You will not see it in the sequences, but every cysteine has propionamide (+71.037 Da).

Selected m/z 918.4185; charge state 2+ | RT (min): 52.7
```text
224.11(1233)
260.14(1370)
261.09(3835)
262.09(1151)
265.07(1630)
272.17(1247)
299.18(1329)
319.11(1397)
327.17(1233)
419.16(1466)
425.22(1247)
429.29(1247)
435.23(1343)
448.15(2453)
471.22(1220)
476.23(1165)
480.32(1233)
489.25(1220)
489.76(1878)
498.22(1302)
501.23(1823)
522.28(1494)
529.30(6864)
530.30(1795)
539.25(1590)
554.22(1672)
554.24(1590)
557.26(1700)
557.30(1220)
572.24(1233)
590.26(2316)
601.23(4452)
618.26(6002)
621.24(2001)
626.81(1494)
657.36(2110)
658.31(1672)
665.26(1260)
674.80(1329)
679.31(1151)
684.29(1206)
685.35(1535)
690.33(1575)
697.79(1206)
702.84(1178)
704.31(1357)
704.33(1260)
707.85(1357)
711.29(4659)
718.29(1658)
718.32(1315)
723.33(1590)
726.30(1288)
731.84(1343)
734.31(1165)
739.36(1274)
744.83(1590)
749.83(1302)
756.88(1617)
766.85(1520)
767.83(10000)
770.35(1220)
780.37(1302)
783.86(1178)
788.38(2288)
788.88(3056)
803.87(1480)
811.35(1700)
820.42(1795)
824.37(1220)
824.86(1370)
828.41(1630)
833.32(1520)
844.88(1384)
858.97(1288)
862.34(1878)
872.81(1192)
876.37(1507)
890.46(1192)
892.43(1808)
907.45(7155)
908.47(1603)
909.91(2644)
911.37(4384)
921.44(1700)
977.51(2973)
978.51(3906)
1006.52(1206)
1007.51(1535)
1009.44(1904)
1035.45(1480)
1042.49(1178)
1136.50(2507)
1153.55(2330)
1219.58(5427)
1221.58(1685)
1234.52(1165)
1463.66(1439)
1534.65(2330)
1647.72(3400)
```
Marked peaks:
* 529.30 = y5+
* 657.36 = y6+
* 820.42 = y7+
* 907.45 = y8+
* 1006.52 = y9+
* 1153.55 = y10+
* 788.38 = y14++
* 261.09 = b2+
* 665.26 = b6-H2O+
* 911.37 = b8-H2O+
* 909.91 = parent-NH3++
* 788.88 = y14++ iso1
Shortlist:
- MEYGTTM(ox)VSYQPLGDK (confidence 0.90)
Modifications: oxidation on M7
Elemental formula: C79H122N18O28S2
Calculated mass: 1834.8117 Da
Error: +5.8 ppm
Matched intensity: 20%
Backbone bonds with an ion: 7 of 15
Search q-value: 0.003
Protein's organism: Homo sapiens
Observed mass: 1834.822 Da
Stretches of unproven order: M1-E2, Y3-T6, P12-K16

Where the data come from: The sample was sourced from Homo sapiens. The sample: material: cerebral cortex; clinical group: Alzheimer disease; extract: sarkosyl-insoluble fraction. Proteolytic enzyme: trypsin. The measurements were made on timsTOF Pro.